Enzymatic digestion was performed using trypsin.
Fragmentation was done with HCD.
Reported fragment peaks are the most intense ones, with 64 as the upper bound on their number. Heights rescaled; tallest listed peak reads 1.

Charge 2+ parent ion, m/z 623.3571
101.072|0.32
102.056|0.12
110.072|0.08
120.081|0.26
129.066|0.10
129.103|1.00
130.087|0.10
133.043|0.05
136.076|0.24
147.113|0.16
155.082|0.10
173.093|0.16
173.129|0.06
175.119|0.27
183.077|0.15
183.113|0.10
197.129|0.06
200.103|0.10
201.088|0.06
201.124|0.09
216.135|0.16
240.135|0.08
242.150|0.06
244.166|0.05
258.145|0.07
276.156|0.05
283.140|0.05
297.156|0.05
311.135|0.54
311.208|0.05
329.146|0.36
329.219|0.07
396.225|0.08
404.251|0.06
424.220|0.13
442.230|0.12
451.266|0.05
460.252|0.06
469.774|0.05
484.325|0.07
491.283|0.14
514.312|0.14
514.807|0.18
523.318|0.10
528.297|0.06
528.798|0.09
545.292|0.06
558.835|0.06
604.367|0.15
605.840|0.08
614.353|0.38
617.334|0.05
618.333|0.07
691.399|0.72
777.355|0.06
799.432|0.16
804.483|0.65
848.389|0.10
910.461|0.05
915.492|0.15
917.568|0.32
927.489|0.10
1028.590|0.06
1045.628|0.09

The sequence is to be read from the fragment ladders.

Taking the precursor at m/z 623.3571 with its charge of 2+, we get a neutral mass of 1244.700 Da.

Beginning at water plus a proton (19.018), read the y ions from the C-terminus:
y1 147.113: +128.095 = K
y2 276.156: +129.043 = E
y3 404.251: +128.095 = K
y4 491.283: +87.032 = S
y5 604.367: +113.084 = L/I
y6 691.399: +87.032 = S
y7 804.483: +113.084 = L/I
y8 917.568: +113.085 = L/I
y9 1045.628: +128.060 = Q
Interval from the last y ion to the full peptide (MH+): 200.08 = a gap that could be A + E

From a start of one proton (1.007), the b ions read from the N-terminal end:
b2 201.088: +200.081 = a gap that could be A + E
b3 329.146: +128.058 = Q
b4 442.230: +113.084 = L/I

Result: (200.081 Da)QLLSLSKEK, incomplete where a mass is shown. L is written for L/I.

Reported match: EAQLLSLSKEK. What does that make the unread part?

200.081 = EA (calculated 200.080)
Total: 1244.698 Da calculated, 1244.700 Da from the precursor.

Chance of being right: 99%
Peak annotations:
101.072 imm. Q
102.056 a(1)
129.103 y(1)-H2O
130.087 y(1)-NH3
147.113 y(1)
173.093 a(2)
173.129 int(LS-CO)
183.077 b(2)-H2O
183.113 int(LS-H2O)
200.103 int(AQ)
201.088 b(2)
201.124 int(LS)
216.135 int(SK)
242.150 int(QL)
258.145 y(2)-H2O
276.156 y(2)
311.135 b(3)-H2O
311.208 int(LSK-H2O)
329.146 b(3)
329.219 int(LSK)
404.251 y(3)
424.220 b(4)-H2O
442.230 b(4)
491.283 y(4)
514.312 y(9)-H2O(2+)
514.807 y(9)-NH3(2+)
523.318 y(9)(2+)
558.835 y(10)(2+)
604.367 y(5)
614.353 p-H2O(2+)
691.399 y(6)
804.483 y(7)
917.568 y(8)
1045.628 y(9)